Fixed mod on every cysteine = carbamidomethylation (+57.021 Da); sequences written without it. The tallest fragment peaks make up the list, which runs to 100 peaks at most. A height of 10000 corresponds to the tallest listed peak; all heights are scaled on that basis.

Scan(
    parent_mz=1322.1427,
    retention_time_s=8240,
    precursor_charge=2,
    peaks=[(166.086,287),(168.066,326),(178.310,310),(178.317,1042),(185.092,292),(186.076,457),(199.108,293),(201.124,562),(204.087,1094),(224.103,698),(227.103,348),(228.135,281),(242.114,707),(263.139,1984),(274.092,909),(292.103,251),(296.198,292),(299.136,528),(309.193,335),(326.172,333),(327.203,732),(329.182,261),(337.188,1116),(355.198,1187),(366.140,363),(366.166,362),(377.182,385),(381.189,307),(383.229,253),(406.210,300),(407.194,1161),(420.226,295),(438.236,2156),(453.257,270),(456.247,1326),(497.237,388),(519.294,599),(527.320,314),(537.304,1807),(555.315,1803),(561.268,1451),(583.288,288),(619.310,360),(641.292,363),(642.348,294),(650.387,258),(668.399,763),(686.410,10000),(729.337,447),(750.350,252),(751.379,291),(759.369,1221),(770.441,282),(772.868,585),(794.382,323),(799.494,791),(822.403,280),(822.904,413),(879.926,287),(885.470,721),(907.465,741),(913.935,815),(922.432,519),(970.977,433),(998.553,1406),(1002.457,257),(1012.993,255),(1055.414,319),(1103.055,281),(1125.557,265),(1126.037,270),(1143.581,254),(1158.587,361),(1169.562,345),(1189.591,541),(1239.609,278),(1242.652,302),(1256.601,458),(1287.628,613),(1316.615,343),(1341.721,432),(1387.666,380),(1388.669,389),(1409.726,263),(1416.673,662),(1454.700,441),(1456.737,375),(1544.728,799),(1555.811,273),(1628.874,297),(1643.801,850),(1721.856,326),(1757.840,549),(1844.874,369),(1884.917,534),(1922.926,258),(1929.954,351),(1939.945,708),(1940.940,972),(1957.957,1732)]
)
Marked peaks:
| m/z | ion |
|---|---|
| 166.086 | y1 |
| 263.139 | y2 |
| 377.182 | y3 |
| 420.226 | b5 |
| 561.268 | y5 |
| 583.288 | b6 |
| 751.379 | b8 |
| 759.369 | y7 |
| 922.432 | y8 |
| 1189.591 | y11 |
| 1256.601 | b13 |
| 1454.700 | b15 |
| 1721.856 | b18 |
| 1884.917 | b19 |
Rank 1: GPPAPYPAPTGSYPTPGLYPTPSNPF
Certainty: probable
PTMs: none | Formula: C126H175N27O36 | Error: +0.6 ppm | Backbone bonds with an ion: 11 of 25 | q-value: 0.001 | Taxon: Homo sapiens | Neutral mass: 2642.271 Da | Order not shown by the fragments: G1-P5, P7-A8, P9-Y13, P14-T15, P16-L18, P20-T21, P22-S23

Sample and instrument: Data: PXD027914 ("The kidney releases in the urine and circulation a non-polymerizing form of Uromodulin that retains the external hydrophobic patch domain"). Taxonomy: Homo sapiens. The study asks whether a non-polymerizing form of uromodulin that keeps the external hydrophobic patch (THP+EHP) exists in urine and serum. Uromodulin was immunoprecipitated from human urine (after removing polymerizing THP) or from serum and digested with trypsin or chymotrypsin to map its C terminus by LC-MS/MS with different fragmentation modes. Recorded for this sample: method: Orbitrap Fusion Lumos, chymotrypsin digest, EThcD. Proteins were subjected to digestion with chymotrypsin. Frag. method: HCD.